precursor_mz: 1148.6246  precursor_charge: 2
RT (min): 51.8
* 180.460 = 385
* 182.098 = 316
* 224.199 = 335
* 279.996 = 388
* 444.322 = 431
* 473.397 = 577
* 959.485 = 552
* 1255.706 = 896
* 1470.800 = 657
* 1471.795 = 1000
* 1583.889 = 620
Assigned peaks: {"y11": 1255.706, "y13 +TN": 1470.800, "y14 +I": 1583.889, "y13 isotope": 1471.795}
Leading candidate: EELDLIITNALIVDYTGIYK - 60%

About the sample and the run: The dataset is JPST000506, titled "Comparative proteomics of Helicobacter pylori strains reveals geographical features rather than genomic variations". Experimental condition: organism: Helicobacter pylori. Proteins were cut into peptides with trypsin.